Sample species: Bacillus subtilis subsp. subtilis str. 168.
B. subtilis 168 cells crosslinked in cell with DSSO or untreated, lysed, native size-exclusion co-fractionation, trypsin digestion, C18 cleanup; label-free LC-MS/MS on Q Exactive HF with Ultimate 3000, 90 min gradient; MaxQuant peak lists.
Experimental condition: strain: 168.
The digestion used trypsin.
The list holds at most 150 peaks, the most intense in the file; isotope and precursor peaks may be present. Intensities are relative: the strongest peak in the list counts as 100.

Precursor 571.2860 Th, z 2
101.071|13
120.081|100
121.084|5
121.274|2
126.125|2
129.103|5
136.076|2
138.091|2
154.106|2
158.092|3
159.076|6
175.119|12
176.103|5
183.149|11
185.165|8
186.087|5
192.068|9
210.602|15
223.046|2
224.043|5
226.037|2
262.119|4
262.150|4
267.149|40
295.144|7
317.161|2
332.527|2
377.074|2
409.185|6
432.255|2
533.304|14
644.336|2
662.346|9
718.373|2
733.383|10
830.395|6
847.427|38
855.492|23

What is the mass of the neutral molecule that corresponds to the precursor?
Neutral mass = 2 × (m/z − 1.00728) = 1140.557 Da.

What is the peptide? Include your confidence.
FFNAETGISR - 99%

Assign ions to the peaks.
F immonium 120.081
F immonium isotope 121.084
y1-NH3 158.092
internal-TG 159.076
y1 175.119
internal-NA 186.087
internal-FN 262.119
y2 262.150
a2 267.149
b2 295.144
b3 409.185
y4 432.255
y5 533.304
y6-H2O 644.336
y6 662.346
y7 733.383
y8-NH3 830.395
y8 847.427

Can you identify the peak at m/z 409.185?
m/z 409.185: b3, the first 3 residues (FFN), charge 1+.

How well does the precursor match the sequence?
+0.9 ppm, based on a calculated m/z of 571.2855.

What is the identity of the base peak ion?
m/z 120.081 is F immonium: the immonium ion of phenylalanine.